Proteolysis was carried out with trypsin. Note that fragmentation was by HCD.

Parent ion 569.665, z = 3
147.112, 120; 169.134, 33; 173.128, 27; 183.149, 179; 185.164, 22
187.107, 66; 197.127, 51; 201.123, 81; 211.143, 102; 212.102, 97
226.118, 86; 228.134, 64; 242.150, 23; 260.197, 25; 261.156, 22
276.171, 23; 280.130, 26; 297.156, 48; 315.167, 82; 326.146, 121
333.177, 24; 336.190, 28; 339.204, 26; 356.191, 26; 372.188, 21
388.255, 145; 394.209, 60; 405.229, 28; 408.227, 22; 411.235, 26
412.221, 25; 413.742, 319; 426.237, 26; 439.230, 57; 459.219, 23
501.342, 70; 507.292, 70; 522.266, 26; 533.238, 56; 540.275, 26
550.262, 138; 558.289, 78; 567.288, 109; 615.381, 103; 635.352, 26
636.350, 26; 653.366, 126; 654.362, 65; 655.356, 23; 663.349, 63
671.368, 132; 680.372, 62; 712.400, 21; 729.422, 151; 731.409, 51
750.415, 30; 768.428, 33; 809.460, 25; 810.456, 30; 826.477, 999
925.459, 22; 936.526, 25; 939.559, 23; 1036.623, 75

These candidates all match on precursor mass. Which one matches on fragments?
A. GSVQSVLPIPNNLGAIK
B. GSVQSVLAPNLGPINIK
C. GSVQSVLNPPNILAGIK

Candidate A.

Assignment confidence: 99%
Matched peaks: y1 147.112; internal LP-CO 183.149; internal SV 187.107; internal LP 211.143; internal PN 212.102; b3-H2O 226.118; internal VQ 228.134; internal LGA 242.150; y2 260.197; internal SVQ-H2O 297.156; internal SVQ 315.167; internal PNN 326.146; internal NLGA 356.191; b4 372.188; y4 388.255; y8-NH3²⁺ 405.229; y8²⁺ 413.742; internal IPNN 439.230; b5 459.219; y5 501.342; b6-H2O 540.275; b6 558.289; internal PNNLGA 567.288; y6 615.381; b7-H2O 653.366; b7 671.368; y7-NH3 712.400; y7 729.422; b8-H2O 750.415; b8 768.428; y8-NH3 809.460; y8 826.477; y9 939.559; y10 1036.623